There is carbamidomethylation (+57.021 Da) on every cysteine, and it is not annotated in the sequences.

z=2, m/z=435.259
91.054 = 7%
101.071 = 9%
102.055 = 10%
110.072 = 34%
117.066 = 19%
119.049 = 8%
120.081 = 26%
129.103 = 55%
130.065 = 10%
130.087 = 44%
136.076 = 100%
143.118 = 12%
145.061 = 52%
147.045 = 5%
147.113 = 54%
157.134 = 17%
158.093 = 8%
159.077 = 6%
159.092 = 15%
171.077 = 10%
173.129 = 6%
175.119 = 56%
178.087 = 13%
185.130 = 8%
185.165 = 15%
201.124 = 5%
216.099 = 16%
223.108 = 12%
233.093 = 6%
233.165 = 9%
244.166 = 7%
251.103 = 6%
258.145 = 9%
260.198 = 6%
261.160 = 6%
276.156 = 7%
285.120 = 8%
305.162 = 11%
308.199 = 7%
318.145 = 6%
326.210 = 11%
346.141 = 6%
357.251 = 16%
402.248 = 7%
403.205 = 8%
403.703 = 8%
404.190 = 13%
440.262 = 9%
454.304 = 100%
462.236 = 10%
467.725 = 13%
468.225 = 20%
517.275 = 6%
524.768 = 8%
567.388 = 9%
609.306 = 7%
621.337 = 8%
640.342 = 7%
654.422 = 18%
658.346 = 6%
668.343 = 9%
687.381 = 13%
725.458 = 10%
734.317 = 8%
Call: SGASLPPLK
Confidence: near certain, 99%
Chemical formula: C39H68N10O12
Bonds covered: 7 of 8
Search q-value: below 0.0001
Taxon: Bombyx mori
Observed mass: 868.503 Da
Assignments: y1 at 147.113; y2 at 260.198; y3 at 357.251; y4 at 454.304; y5 at 567.388; y6 at 654.422; y7 at 725.458; b2 at 145.061; b3 at 216.099; y1-H2O at 129.103; y1-NH3 at 130.087; b4-H2O at 285.120; a2 at 117.066; LPP internal at 308.199

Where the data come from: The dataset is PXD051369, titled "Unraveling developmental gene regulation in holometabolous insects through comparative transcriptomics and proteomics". Origin (species): Bombyx mori. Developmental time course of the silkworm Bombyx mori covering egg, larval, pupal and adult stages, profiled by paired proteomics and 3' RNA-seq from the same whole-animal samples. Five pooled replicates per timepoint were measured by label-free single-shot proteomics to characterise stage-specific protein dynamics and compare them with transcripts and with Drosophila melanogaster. Recorded for this sample: material: whole animal; time: pupa, day 3 post-pupation; stage: pupa. Proteins were cut into peptides with trypsin. MS/MS on Orbitrap Exploris 480, fragmentation by HCD.